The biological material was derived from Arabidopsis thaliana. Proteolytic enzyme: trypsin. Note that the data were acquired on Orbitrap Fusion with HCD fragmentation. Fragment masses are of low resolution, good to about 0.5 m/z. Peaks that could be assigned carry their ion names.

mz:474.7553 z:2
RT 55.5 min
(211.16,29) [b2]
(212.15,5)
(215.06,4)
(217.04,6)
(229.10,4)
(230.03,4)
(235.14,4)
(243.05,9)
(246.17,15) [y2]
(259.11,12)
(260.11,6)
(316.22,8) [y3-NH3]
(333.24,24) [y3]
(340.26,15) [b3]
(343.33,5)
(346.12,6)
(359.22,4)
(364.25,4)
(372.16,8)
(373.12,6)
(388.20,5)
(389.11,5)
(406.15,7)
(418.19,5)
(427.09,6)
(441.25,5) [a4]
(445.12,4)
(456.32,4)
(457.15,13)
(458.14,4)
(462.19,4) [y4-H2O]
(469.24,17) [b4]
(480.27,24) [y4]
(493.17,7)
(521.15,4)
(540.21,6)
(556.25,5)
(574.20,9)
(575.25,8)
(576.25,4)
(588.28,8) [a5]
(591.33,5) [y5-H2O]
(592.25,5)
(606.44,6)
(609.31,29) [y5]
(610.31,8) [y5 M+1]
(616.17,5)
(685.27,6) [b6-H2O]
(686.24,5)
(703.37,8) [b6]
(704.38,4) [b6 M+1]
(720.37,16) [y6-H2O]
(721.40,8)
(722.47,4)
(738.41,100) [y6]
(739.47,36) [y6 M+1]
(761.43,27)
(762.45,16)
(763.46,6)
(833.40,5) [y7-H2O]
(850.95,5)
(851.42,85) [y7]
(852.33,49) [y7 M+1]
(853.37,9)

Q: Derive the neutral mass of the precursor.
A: 947.496 Da; that is (m/z − 1.00728) times 2.

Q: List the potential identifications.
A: PLEEFSVK
Confidence in the match: very high, 99%
Lower-ranked matches: none in contention

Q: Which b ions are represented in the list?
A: b2, b3, b4 and b6.

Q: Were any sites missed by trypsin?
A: Count: 0.